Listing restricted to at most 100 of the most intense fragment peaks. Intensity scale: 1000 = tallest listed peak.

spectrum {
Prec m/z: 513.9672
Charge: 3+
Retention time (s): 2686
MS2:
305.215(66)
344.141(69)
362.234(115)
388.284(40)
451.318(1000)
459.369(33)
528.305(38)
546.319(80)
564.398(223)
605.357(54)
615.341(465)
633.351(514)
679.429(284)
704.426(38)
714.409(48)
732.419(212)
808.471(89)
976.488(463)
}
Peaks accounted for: {"y1+": 451.32, "b4+": 633.35, "b4-H2O+": 615.34, "b7+": 976.49, "y3+": 679.43, "y2+": 564.40, "b5+": 732.42, "b1+": 362.23, "y4+": 808.47, "b3+": 546.32, "cleaved tag": 305.22, "a4+": 605.36, "b5-H2O+": 714.41, "a5+": 704.43, "b3-H2O+": 528.31}
First choice: [+304.2071]-GPSSVEDIK[+304.2071], 0.99
Elemental formula: C55[13C]14H116N12[15N]4O22
Error: -0.2 ppm
Explained intensity: 96%
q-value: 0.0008
Protein match: Nucleophosmin (NPM1, P06748)
Precursor neutral mass: 1538.880 Da
Residues the ladder does not order: P2-S3

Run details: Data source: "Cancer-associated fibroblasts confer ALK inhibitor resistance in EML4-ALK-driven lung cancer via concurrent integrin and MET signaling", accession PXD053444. Biological source: Homo sapiens. Experimental condition: run type: fraction series; extract: whole proteome (no phospho-enrichment); tmt channels: vehicle (DMSO) or ALK inhibitor (AL1), monoculture or coculture with fibroblasts, 4 replicates each; fraction: 11. Proteins were digested with trypsin. Acquisition was done on Q Exactive.